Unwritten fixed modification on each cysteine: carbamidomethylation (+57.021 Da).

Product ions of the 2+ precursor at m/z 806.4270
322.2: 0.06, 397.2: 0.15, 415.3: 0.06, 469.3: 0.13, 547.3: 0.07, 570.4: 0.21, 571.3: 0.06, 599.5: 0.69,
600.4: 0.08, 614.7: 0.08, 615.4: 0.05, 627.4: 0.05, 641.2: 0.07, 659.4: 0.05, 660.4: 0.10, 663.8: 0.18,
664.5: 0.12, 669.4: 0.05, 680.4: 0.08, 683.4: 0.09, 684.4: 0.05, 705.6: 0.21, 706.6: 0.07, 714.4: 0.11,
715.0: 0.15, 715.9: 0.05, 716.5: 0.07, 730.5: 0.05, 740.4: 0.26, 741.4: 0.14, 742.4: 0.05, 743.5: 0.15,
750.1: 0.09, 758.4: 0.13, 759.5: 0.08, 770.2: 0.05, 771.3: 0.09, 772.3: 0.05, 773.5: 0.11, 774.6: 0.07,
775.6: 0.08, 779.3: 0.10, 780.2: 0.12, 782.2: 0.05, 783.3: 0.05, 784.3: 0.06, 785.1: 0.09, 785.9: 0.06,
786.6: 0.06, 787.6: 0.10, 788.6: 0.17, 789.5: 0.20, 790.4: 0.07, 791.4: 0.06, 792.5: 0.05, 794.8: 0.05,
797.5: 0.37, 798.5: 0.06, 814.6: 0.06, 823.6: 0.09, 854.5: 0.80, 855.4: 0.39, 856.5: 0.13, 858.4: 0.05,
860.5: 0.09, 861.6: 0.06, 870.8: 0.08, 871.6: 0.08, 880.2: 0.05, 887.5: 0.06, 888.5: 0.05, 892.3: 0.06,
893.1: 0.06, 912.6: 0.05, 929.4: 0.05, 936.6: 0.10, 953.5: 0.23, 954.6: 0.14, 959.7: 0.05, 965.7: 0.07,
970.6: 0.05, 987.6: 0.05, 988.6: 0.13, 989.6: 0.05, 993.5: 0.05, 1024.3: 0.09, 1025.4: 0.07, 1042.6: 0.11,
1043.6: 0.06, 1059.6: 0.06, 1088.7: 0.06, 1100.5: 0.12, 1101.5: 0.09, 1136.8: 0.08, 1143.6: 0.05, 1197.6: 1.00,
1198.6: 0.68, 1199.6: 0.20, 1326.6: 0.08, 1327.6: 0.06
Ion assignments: nothing assigned
Sequences that fit: unidentified

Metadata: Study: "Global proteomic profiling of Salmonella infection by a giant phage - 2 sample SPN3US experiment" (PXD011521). Protease for the digest: trypsin. Note that the instrument was LTQ Orbitrap Velos. Expect fragment mass errors of up to 0.5 m/z.